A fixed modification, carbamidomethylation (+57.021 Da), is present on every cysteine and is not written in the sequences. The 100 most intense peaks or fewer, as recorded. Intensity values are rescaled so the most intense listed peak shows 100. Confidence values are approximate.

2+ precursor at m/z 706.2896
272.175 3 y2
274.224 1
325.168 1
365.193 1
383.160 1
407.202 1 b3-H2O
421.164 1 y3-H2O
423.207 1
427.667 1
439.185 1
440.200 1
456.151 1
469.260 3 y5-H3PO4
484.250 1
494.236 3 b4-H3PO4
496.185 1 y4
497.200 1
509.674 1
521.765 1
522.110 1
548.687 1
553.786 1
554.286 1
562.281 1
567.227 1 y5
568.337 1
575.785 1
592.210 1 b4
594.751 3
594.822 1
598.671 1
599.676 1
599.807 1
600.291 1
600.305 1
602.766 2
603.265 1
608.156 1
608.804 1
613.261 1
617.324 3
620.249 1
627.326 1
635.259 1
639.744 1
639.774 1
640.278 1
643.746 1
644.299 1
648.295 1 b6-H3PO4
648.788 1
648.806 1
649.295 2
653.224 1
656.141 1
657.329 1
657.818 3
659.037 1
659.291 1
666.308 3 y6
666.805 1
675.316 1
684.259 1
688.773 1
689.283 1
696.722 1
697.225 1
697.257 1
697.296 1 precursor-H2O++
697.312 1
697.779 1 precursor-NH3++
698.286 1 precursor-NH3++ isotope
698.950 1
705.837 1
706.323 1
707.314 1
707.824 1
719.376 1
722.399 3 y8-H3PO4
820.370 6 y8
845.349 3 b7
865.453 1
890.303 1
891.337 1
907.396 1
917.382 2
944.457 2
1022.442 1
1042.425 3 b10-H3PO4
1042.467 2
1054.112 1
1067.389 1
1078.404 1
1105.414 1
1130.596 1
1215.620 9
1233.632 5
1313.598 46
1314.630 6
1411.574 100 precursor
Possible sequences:
* HRMS(ph)PGVAGS(ph)PR (prob. 90%)
Molecular formula: C51H88N20O21P2S | Calculated monoisotopic mass: 1410.5629 Da | Explained intensity: 48% | Cleavages seen: 5 of 11 | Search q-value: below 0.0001 | From protein: Nuclear receptor coactivator 2 (NCOA2, Q15596) | Protein positions: 490-501 | Measured neutral mass: 1410.565 Da | Order not fixed by the main ion series: H1-S4, P5-G6, G9-S10, P11-R12

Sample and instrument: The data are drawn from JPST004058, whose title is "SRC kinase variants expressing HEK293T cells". Biological source: Homo sapiens. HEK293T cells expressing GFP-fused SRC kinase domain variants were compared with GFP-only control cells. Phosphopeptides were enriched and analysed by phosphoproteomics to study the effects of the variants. Sample conditions: strain: HEK293T; material: cell lysate; extract: TiO2 phosphopeptide enrichment; genotype: GFP only (control). Digested with trypsin.